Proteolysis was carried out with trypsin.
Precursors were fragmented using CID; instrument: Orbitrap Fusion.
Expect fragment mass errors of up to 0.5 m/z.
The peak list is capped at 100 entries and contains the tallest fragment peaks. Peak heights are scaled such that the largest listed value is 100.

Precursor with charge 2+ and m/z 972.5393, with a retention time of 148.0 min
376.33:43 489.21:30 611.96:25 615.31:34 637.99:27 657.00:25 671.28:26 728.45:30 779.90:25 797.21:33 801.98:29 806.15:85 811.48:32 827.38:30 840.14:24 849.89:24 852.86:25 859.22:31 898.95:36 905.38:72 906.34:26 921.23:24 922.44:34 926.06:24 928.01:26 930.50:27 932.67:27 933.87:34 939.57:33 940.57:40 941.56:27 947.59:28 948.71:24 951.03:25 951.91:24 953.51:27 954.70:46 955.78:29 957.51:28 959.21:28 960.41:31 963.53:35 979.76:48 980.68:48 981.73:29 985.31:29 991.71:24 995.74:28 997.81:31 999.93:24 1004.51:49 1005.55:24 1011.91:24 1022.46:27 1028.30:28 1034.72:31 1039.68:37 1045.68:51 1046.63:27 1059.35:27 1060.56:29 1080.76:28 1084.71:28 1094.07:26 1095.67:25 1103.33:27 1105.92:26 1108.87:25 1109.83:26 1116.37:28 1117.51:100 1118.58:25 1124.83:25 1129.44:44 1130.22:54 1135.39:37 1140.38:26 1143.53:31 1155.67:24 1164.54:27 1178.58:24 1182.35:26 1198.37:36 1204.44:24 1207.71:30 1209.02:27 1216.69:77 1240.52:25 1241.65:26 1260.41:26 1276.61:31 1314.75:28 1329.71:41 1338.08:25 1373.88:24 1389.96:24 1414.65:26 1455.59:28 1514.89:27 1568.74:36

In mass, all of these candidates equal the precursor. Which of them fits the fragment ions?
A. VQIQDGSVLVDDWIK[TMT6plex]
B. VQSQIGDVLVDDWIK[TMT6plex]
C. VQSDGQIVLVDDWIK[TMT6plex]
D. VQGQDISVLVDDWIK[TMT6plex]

Choice C (VQSDGQIVLVDDWIK[TMT6plex]). Per candidate, the matched b and y ions number 14 for A, 13 for B, 16 for C and 13 for D.

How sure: firm
Peaks accounted for: {"1117.51": "y7", "1216.69": "y8", "905.38": "y5", "1004.51": "y6", "376.33": "y1", "1329.71": "y9", "940.57": "b9", "1039.68": "b10", "1568.74": "b14", "963.53": "precursor-18^2", "615.31": "b6", "859.22": "y13^2", "728.45": "b7", "827.38": "b8", "489.21": "y2", "1455.59": "b13", "1514.89": "y11", "1022.46": "b10-17", "941.56": "b9+i", "906.34": "y5+i", "1118.58": "y7+i", "1005.55": "y6+i"}